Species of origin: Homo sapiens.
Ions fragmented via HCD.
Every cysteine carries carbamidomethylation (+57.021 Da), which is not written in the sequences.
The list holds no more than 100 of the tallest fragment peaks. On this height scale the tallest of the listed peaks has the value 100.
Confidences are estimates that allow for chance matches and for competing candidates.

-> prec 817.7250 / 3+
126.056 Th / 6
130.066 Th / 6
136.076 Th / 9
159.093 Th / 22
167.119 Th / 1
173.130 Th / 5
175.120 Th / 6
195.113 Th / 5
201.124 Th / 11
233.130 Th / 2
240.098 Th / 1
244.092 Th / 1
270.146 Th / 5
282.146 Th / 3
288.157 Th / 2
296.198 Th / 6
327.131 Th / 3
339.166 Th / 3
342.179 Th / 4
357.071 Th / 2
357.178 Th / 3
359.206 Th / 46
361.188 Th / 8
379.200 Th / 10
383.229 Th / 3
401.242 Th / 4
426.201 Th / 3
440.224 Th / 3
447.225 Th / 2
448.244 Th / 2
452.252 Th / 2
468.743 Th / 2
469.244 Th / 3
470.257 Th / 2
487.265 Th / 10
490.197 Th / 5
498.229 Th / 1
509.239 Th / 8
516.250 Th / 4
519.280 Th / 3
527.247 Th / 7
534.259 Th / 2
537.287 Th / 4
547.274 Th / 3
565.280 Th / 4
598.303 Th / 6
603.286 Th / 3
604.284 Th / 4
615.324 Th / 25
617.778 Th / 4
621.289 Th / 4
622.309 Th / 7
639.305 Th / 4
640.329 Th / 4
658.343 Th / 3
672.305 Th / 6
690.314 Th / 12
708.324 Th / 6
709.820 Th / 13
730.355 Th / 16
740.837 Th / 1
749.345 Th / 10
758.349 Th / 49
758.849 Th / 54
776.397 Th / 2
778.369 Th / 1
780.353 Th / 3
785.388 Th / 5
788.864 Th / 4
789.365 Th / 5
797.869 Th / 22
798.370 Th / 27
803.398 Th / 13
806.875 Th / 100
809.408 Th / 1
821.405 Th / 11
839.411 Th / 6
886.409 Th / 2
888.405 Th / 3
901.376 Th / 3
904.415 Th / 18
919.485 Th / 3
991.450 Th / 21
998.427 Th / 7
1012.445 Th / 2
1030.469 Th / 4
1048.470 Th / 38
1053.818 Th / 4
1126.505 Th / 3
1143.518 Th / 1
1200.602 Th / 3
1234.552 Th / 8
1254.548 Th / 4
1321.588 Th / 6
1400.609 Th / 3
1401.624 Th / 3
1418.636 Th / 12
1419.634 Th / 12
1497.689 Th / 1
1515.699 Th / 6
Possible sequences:
1) LSLSSSTYPPPSWGSSSDQQPSR 0.99
Modified residues: none
Calculated mass: 2450.1350 Da
Precursor mass error: +7.4 ppm
Organism: Homo sapiens
Measured neutral mass: 2450.153 Da
Residues the ladder does not order: L1-S2, L3-S4, S5-T7, P21-S22
Assignments:
y15²⁺	806.875
y14²⁺ M+1	758.849
y14²⁺	758.349
y3	359.206
y10	1048.470
y15-H2O²⁺ M+1	798.370
y5	615.324
y15-H2O²⁺	797.869
Imm-W	159.093
y9	991.450
y8	904.415
y6	730.355
y13²⁺	709.820
y13 M+1	1419.634
y13	1418.636
b2	201.124
b8-H2O	821.405
y14-H2O²⁺	749.345
internal-PPPS	379.200
y4	487.265
Imm-Y	136.076
y11	1234.552
y1	175.120
y12	1321.588
b3-H2O	296.198
b8	839.411
y14	1515.699
y5-NH3	598.303
internal-SLS-H2O	270.146
internal-PP	195.113
a2	173.130
y10-H2O	1030.469
b4	401.242
internal-PPPSW	565.280
y11²⁺	617.778
y3-NH3	342.179
b4-H2O	383.229
y16²⁺	888.405
internal-PPS	282.146
b7-H2O	658.343
internal-SLS	288.157
y8-H2O	886.409
internal-DQ	244.092
y14-H2O	1497.689
internal-PP-CO	167.119